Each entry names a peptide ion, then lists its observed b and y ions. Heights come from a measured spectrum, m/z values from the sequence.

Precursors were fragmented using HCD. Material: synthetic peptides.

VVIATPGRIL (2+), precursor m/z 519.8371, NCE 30
132.102; I=2 <y1>
199.144; I=92 <b2>
278.184; I=11 <y5^2>
312.228; I=25 <b3>
328.708; I=15 <y6^2>
383.265; I=10 <b4>
420.769; I=1 <y8^2>
458.309; I=4 <y4>
484.313; I=3 <b5>
555.361; I=100 <y5>
656.409; I=53 <y6>
727.446; I=76 <y7>
840.530; I=78 <y8>
939.599; I=3 <y9>

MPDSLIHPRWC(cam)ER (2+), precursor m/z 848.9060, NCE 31
175.119; I=15 <y1>
677.346; I=100 <y10^2>
734.859; I=25 <y11^2>
794.387; I=10 <b7>
903.425; I=5 <y6>
1522.693; I=5 <b12>

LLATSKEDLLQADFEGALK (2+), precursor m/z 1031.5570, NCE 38
147.113; I=37 <y1>
227.175; I=100 <b2>
260.197; I=42 <y2>
298.213; I=30 <b3>
331.234; I=13 <y3>
388.255; I=63 <y4>
399.260; I=7 <b4>
517.298; I=22 <y5>
606.845; I=2 <b11^2>
614.387; I=5 <b6>
664.366; I=52 <y6>
699.877; I=4 <b13^2>
743.430; I=12 <b7>
779.393; I=26 <y7>
788.914; I=4 <y14^2>
850.430; I=38 <y8>
858.457; I=26 <b8>
918.473; I=2 <y17^2>
971.541; I=18 <b9>
978.489; I=28 <y9>
1084.625; I=9 <b10>
1091.573; I=29 <y10>
1204.657; I=14 <y11>
1212.683; I=2 <b11>
1319.684; I=19 <y12>
1398.747; I=5 <b13>
1448.727; I=17 <y13>
1576.822; I=5 <y14>
1663.854; I=4 <y15>

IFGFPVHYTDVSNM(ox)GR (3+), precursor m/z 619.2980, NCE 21
261.160; I=19 <b2>
318.181; I=4 <b3>
465.250; I=2 <b4>
580.251; I=3 <y5>
589.287; I=1 <b10^2>
598.262; I=3 <y10^2>
679.319; I=2 <y6>
696.322; I=27 <y12^2>
769.856; I=5 <y13^2>
794.346; I=1 <y7>
798.367; I=100 <y14^2>
871.901; I=30 <y15^2>
895.394; I=2 <y8>
1058.457; I=2 <y9>

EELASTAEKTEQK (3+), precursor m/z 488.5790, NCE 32
147.113; I=14 <y1>
259.092; I=13 <b2>
275.171; I=14 <y2>
381.703; I=1 <y6^2>
404.214; I=4 <y3>
417.222; I=21 <y7^2>
467.746; I=36 <y8^2>
505.262; I=17 <y4>
511.262; I=88 <y9^2>
546.780; I=100 <y10^2>
603.322; I=32 <y11^2>
633.357; I=19 <y5>
667.844; I=1 <y12^2>
762.399; I=23 <y6>
833.436; I=31 <y7>
934.484; I=13 <y8>
1021.516; I=14 <y9>
1092.553; I=3 <y10>

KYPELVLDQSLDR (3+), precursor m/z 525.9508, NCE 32
175.119; I=33 <y1>
245.635; I=2 <y4^2>
290.146; I=18 <y2>
292.166; I=6 <b2>
309.664; I=3 <y5^2>
365.710; I=3 <b6^2>
367.177; I=2 <y6^2>
389.218; I=2 <b3>
403.230; I=27 <y3>
422.252; I=2 <b7^2>
423.719; I=4 <y7^2>
490.262; I=82 <y4>
518.261; I=22 <b4>
618.321; I=63 <y5>
631.345; I=76 <b5>
730.413; I=63 <b6>
733.348; I=100 <y6>
843.497; I=7 <b7>
846.432; I=55 <y7>
945.500; I=4 <y8>
958.524; I=5 <b8>
1058.584; I=1 <y9>

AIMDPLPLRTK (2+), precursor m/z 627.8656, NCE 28
147.113; I=12 <y1>
185.128; I=35 <b2>
248.160; I=4 <y2>
316.169; I=5 <b3>
404.262; I=3 <y3>
412.771; I=32 <y7^2>
431.196; I=15 <b4>
470.285; I=8 <y8^2>
528.249; I=3 <b5>
535.805; I=19 <y9^2>
592.347; I=5 <y10^2>
614.398; I=45 <y5>
641.333; I=4 <b6>
727.482; I=5 <y6>
824.535; I=100 <y7>
939.562; I=21 <y8>
1070.603; I=28 <y9>

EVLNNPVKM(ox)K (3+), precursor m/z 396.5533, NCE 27
147.113; I=7 <y1>
229.118; I=2 <b2>
294.148; I=9 <y2>
309.686; I=15 <y5^2>
366.707; I=21 <y6^2>
422.243; I=9 <y3>
423.729; I=80 <y7^2>
480.271; I=100 <y8^2>
521.312; I=2 <y4>
529.805; I=3 <y9^2>
618.364; I=47 <y5>
732.407; I=13 <y6>
846.450; I=4 <y7>

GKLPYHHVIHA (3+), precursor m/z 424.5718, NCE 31
186.124; I=61 <b2>
227.114; I=58 <y2>
288.666; I=17 <y5^2>
299.208; I=27 <b3>
340.198; I=17 <y3>
357.196; I=33 <y6^2>
417.224; I=2 <b7^2>
438.727; I=16 <y7^2>
439.266; I=7 <y4>
466.759; I=7 <b8^2>
487.254; I=100 <y8^2>
523.301; I=5 <b9^2>
543.796; I=33 <y9^2>
559.324; I=5 <b5>
576.325; I=29 <y5>
696.383; I=4 <b6>
713.384; I=21 <y6>
876.448; I=9 <y7>
973.500; I=2 <y8>

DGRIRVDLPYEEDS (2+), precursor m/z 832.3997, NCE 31
106.050; I=2 <y1>
221.077; I=5 <y2>
329.157; I=6 <b3>
406.722; I=23 <b7^2>
463.264; I=5 <b8^2>
593.322; I=9 <b10^2>
598.342; I=4 <b5>
657.844; I=22 <b11^2>
697.410; I=8 <b6>
722.365; I=36 <b12^2>
739.278; I=25 <y6>
774.886; I=91 <y13^2>
779.878; I=100 <b13^2>
812.437; I=41 <b7>
852.362; I=34 <y7>
925.521; I=7 <b8>

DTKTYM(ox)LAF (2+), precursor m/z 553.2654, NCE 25
166.086; I=100 <y1>
217.082; I=9 <b2>
237.123; I=40 <y2>
345.177; I=4 <b3>
350.207; I=5 <y3>
378.665; I=79 <b6^2>
435.207; I=56 <b7^2>
446.225; I=3 <b4>
470.726; I=27 <b8^2>
497.243; I=3 <y4>
609.288; I=7 <b5>
756.323; I=65 <b6>
869.407; I=68 <b7>
889.449; I=8 <y7>
940.444; I=38 <b8>

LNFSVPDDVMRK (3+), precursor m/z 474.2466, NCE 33
147.113; I=3 <y1>
228.134; I=31 <b2>
267.165; I=4 <y4^2>
303.214; I=3 <y2>
324.679; I=4 <y5^2>
375.203; I=3 <b3>
382.192; I=2 <y6^2>
430.718; I=100 <y7^2>
434.254; I=11 <y3>
462.235; I=1 <b4>
480.253; I=11 <y8^2>
523.769; I=2 <y9^2>
533.323; I=14 <y4>
597.303; I=5 <y10^2>
648.350; I=20 <y5>
654.324; I=1 <y11^2>
763.377; I=17 <y6>
860.429; I=85 <y7>
959.498; I=5 <y8>
1046.530; I=7 <y9>

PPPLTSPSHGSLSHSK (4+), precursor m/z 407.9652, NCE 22
195.113; I=5 <b2>
234.145; I=4 <y2>
284.816; I=4 <y8^3>
292.166; I=2 <b3>
346.177; I=25 <y10^3>
358.190; I=4 <y7^2>
371.204; I=2 <y3>
375.188; I=12 <y11^3>
405.250; I=28 <b4>
408.870; I=2 <y12^3>
426.720; I=12 <y8^2>
458.236; I=4 <y4>
470.236; I=9 <y9^2>
478.916; I=26 <y14^3>
506.297; I=12 <b5>
511.267; I=25 <y15^3>
518.762; I=100 <y10^2>
529.767; I=2 <b11^2>
562.278; I=42 <y11^2>
593.329; I=7 <b6>
612.802; I=14 <y12^2>
669.344; I=2 <y13^2>
715.373; I=5 <y7>

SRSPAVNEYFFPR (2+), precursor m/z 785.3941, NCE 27
175.119; I=11 <y1>
244.140; I=68 <b2>
272.172; I=20 <y2>
331.172; I=48 <b3>
419.240; I=11 <y3>
566.309; I=9 <y4>
620.311; I=62 <y10^2>
663.828; I=16 <y11^2>
729.372; I=96 <y5>
841.416; I=82 <b8>
858.414; I=11 <y6>
972.457; I=38 <y7>
1004.480; I=16 <b9>
1151.548; I=47 <b10>
1239.616; I=100 <y10>
1298.616; I=43 <b11>
1326.648; I=61 <y11>